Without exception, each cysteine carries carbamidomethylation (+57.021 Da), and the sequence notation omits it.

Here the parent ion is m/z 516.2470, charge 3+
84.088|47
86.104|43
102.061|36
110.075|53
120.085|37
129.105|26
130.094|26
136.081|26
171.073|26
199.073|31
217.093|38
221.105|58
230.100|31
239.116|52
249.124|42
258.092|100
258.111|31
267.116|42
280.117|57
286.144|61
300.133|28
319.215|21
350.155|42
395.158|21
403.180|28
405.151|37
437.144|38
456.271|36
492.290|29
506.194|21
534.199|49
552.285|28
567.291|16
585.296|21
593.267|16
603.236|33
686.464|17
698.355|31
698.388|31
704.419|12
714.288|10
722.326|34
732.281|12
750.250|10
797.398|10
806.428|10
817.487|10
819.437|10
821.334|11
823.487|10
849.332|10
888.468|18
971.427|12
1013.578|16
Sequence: PCFESEVLEHATK
Estimated probability: 0.70
Alternatives: PCFESEVLEHTAK (prob. 0.20)
Annotation (best match):
456.271  y4
585.296  y5
698.388  y6
258.092  b2
405.151  b3
534.199  b4
750.250  b6
849.332  b7
129.105  y1-H2O
567.291  y5-H2O
603.236  b5-H2O
732.281  b6-H2O
230.100  a2
821.334  a7
437.144  CFE internal

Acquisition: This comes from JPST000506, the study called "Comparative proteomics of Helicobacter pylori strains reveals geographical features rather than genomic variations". Digest: trypsin.